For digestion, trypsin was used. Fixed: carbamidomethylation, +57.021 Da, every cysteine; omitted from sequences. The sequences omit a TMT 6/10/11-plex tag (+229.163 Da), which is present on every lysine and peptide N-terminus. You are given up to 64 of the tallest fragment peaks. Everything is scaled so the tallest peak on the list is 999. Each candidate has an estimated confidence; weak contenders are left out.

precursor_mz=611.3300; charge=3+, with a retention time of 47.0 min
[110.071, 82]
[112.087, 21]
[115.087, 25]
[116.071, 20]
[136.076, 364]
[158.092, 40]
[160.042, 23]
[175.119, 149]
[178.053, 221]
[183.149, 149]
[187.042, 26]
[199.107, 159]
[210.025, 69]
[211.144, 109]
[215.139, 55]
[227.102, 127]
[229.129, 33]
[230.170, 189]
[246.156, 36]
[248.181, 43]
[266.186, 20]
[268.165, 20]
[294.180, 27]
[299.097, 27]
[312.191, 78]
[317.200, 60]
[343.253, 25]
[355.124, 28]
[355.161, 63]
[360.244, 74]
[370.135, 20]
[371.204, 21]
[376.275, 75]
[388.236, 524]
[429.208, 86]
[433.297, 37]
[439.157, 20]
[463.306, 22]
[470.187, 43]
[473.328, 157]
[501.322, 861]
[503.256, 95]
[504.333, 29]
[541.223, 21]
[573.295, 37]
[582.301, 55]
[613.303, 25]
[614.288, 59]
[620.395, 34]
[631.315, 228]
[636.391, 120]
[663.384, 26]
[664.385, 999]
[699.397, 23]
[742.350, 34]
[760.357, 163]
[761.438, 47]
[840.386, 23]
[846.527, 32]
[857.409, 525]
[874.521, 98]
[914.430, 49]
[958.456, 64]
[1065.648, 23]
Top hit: SAIYPLTPEQDAAAR (0.99)
PTMs: only the fixed ones
Molecular formula: C78[13C]4H131N20[15N]O26
Monoisotopic mass: 1830.9679 Da
Precursor mass error: +0.2 ppm
Matched intensity: 85%
Neutral mass: 1830.968 Da
Residues the ladder does not order: D11-A13
Fragment assignments: y1 175.119; y2 246.156; y5 503.256; y6 631.315; y7 760.357; y8 857.409; y8^2 429.208; y9 958.456; b1 317.200; b2 388.236; b3 501.322; b4 664.385; b5 761.438; b6 874.521; y1-NH3 158.092; y2-NH3 229.129; y4-NH3 371.204; y6-H2O 613.303; y6-NH3 614.288; y7-H2O 742.350; y8-NH3 840.386; a2 360.244; a3 473.328; a4 636.391; a6 846.527; internal PL-CO 183.149; internal TP 199.107; internal PL 211.144; internal LT 215.139; internal PE 227.102; internal PLT-H2O 294.180; internal PLT 312.191; internal PEQ 355.161; internal PEQD 470.187; internal PEQDA 541.223; immonium R-NH3 112.087; immonium Y 136.076; intact tag 230.170